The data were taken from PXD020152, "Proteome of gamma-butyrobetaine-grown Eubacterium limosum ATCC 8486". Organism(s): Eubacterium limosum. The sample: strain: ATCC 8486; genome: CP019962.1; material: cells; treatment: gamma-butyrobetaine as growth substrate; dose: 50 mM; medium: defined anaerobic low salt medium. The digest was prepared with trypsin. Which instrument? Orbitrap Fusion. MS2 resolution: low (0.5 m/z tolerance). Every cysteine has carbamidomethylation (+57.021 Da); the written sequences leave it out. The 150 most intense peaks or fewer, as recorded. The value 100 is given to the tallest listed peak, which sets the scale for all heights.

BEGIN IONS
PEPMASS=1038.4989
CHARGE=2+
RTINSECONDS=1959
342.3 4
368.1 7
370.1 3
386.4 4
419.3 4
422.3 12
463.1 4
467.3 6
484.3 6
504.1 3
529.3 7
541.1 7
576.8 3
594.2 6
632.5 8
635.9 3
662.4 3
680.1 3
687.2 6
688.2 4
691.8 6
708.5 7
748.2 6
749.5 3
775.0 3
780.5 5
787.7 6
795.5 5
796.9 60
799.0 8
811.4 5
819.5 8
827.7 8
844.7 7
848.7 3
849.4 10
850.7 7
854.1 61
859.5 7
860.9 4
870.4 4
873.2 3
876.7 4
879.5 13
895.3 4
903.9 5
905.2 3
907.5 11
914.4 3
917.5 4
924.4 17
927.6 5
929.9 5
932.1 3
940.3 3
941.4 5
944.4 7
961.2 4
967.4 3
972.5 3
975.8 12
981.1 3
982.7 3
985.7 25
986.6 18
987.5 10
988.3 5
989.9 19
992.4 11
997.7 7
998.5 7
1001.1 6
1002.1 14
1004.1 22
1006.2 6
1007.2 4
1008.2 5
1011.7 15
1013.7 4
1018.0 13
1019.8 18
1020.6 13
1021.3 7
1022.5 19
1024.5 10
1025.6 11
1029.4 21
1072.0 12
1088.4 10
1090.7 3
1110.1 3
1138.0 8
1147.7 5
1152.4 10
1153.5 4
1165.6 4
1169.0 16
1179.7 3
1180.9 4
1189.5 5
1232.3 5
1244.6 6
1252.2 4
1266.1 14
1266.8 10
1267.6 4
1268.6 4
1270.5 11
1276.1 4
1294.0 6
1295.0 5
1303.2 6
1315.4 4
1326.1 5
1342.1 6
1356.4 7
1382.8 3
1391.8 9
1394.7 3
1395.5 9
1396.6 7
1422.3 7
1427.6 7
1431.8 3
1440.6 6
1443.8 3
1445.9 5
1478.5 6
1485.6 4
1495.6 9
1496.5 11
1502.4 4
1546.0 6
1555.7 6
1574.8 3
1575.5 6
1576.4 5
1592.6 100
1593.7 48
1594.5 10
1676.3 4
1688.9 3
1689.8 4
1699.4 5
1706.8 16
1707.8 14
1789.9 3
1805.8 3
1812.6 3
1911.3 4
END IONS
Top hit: GNVVNPN[+0.9840]DIIDEYGADTLR (prob. 95%)
Formula: C88H138N24O34
Cleavages seen: 6 of 18
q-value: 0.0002
Organism: Eubacterium limosum
Neutral mass: 2074.983 Da
Order not shown by the fragments: G1-V3, N7-D8, I9-A15, D16-R19
What each peak is:
y14	1592.6
y15^2+	854.1
y14^2+	796.9
y14 iso1	1593.7
parent-18^2+	1029.4
y8 or b9	924.4
y15	1706.8
y15 iso1	1707.8
y10 or b11	1152.4
y13	1495.6
b13-17	1427.6
y9-18	1021.3
b15-17	1555.7
b5	484.3
b8	811.4
b4	370.1
y16	1805.8
y4	504.1